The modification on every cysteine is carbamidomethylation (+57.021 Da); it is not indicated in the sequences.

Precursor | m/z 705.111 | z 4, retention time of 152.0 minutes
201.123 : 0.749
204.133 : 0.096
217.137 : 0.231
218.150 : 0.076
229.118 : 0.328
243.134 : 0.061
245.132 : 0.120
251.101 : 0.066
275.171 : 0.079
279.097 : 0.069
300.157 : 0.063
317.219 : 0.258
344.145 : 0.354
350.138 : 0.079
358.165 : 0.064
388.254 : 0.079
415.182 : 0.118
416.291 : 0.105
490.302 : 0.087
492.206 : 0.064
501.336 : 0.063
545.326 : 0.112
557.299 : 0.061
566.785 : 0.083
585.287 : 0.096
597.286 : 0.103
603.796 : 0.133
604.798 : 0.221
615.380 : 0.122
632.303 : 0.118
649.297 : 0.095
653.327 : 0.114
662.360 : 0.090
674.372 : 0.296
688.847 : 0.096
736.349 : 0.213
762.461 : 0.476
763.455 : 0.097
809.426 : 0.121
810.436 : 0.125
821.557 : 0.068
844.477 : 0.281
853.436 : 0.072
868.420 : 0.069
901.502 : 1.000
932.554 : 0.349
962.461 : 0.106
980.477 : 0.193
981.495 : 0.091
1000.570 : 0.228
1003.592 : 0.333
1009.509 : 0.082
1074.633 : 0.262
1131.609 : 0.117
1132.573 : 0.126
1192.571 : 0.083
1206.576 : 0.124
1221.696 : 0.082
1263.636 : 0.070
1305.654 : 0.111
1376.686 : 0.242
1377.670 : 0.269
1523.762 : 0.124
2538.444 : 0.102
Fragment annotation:
mz,ion
218.150,y2 +AK
317.219,y3 +V
416.291,y4 +V
545.326,y5 +E
674.372,y6 +E
844.477,y8 +GI
901.502,y9 +G
1000.570,y10 +V
1131.609,y11 +M
245.132,b2 +IM
980.477,b9
1206.576,b11 +PE
603.796,b11²⁺
1305.654,b12 +V
653.327,b12²⁺
1376.686,b13 +A
688.847,b13²⁺
1523.762,b14 +F
201.123,y2-NH3
557.299,y11-H2O²⁺
1192.571,b22-H2O²⁺
217.137,a2
229.118,internal LD
243.134,internal EL
300.157,internal GEL
415.182,internal GELD
Hits:
1. IMAGELDHLPEVAFYMVGGIEEVVAK: 99%
Molecular formula: C128H201N29O38S2
Calculated monoisotopic mass: 2816.4129 Da
Explained intensity: 51%
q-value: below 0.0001
Residues whose order the peaks leave open: I1-M2, A3-L9, P10-E11, G19-I20, A25-K26

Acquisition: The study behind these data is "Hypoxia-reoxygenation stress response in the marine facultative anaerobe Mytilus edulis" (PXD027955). Taxonomy: Mytilus edulis. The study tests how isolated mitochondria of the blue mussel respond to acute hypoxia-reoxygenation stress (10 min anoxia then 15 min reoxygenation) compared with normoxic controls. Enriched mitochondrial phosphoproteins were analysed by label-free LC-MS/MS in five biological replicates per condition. Digestion was done with trypsin. Instrument of acquisition: Q Exactive.